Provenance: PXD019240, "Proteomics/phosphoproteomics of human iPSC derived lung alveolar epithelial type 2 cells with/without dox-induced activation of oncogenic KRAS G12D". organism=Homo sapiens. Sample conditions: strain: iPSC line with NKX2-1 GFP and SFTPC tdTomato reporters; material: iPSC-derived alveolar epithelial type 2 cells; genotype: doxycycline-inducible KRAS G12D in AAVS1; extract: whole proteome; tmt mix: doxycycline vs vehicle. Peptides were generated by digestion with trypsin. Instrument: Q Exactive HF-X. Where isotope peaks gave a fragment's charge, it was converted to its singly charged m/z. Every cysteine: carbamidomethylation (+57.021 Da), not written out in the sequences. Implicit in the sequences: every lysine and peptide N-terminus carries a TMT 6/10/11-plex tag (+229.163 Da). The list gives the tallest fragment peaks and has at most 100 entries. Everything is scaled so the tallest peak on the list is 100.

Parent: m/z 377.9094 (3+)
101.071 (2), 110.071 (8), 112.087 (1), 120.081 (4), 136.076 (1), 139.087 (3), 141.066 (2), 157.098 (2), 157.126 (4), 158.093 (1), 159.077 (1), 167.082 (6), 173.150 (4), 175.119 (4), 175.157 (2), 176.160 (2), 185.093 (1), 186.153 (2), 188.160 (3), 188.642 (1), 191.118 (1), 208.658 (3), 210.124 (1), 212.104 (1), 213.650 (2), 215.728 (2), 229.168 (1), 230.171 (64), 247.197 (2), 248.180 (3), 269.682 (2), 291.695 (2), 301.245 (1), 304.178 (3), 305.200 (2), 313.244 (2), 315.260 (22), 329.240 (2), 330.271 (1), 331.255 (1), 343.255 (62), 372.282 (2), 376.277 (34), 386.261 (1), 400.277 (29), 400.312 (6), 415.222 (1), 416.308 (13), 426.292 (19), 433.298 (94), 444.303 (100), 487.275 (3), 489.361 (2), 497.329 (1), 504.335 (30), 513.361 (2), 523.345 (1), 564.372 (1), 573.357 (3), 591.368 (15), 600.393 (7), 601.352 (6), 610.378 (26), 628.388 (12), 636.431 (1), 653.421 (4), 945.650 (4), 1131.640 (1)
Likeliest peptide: LTPSAGK (confidence 0.98)
Formula: C45[13C]8H92N10[15N]2O14; Theoretical neutral mass: 1130.7065 Da; Precursor error: -0.1 ppm; Matched intensity: 79%; Backbone bonds with an ion: 6 of 6; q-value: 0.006; Protein's organism: Homo sapiens; Measured neutral mass: 1130.706 Da; Residues whose order the peaks leave open: none
Identified fragments: 376.277 -> y_1 +K, 188.642 -> y_1++, 433.298 -> y_2 +G, 504.335 -> y_3 +A, 591.368 -> y_4 +S, 343.255 -> b_1 +L, 444.303 -> b_2 +T, 628.388 -> b_4 +PS, 573.357 -> y_4-H2O, 426.292 -> b_2-H2O, 523.345 -> b_3-H2O, 610.378 -> b_4-H2O, 315.260 -> a_1, 416.308 -> a_2, 513.361 -> a_3, 600.393 -> a_4, 141.066 -> int SA-H2O, 157.098 -> int PS-CO, 159.077 -> int SA, 167.082 -> int PS-H2O, 185.093 -> int PS, 230.171 -> whole tag